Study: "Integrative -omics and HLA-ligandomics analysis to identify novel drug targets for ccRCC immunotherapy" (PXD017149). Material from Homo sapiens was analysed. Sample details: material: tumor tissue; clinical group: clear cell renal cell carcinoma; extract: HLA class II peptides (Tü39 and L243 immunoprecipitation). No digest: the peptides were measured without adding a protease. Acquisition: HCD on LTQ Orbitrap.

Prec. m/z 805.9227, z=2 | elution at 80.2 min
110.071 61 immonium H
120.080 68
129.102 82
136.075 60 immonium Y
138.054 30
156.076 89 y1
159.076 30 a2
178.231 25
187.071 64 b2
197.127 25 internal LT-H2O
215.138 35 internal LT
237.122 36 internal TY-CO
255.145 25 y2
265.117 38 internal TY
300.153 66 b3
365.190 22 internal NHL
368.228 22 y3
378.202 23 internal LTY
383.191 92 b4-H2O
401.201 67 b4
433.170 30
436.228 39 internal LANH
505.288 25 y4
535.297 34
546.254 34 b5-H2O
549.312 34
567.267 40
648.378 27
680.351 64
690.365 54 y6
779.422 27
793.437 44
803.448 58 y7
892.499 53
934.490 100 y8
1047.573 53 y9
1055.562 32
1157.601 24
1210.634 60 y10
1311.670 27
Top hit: DALTYLMLANHLVH
P(correct): 0.99
Calculated mass: 1609.8286 Da | Precursor mass error: +1.4 ppm | Share of listed intensity explained: 65% | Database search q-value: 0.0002 | Species: Homo sapiens | Residues whose order the peaks leave open: D1-A2, A9-N10